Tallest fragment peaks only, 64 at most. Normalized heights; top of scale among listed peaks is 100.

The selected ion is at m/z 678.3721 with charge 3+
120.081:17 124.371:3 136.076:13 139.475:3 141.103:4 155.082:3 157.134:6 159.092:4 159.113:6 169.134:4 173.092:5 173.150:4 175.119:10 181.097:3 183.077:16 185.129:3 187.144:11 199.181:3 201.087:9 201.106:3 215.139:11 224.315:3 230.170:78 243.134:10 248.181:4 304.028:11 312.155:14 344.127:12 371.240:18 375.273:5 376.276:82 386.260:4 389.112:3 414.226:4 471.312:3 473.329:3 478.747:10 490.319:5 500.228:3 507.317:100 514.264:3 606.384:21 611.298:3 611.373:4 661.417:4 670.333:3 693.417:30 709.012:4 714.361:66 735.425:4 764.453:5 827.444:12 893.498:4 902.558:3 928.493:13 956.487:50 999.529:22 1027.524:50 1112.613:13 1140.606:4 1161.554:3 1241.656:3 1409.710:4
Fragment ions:
| m/z | ion |
|---|---|
| 376.276 | y1 +K[+229.1629] |
| 507.317 | y2 +M |
| 606.384 | y3 +V |
| 693.417 | y4 +S |
| 764.453 | y5 +A |
| 893.498 | y6 +E |
| 215.139 | b2 +TI |
| 371.240 | b3 +R |
| 714.361 | b6 +PMD |
| 827.444 | b7 +I |
| 414.226 | b7++ |
| 956.487 | b8 +E |
| 478.747 | b8++ |
| 1027.524 | b9 +A |
| 514.264 | b9++ |
| 1140.606 | b10 +I |
| 1409.710 | b13-H2O |
| 187.144 | a2 |
| 928.493 | a8 |
| 999.529 | a9 |
| 1112.613 | a10 |
| 157.134 | int AI-CO |
| 173.092 | int EA-CO |
| 183.077 | int EA-H2O |
| 185.129 | int AI |
| 201.087 | int EA |
| 243.134 | int IE |
| 344.127 | int PMD |
| 500.228 | int RPMD |
| 230.170 | cleaved tag |
Putative peptide: TIRPMDIEAIEASVMK[+229.1629], firm
Formula: C85[13C]4H154N21[15N]O27S2
Calculated monoisotopic mass: 2032.0900 Da
Explained intensity: 80%
Bonds covered: 12 of 15
Order not fixed by the main ion series: T1-I2, P4-D6

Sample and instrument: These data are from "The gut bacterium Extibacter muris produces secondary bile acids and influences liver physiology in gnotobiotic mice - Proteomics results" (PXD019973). Sample source (organism): Mus musculus. Sample conditions: material: liver. Protein cleavage by trypsin. Instrument | Q Exactive HF.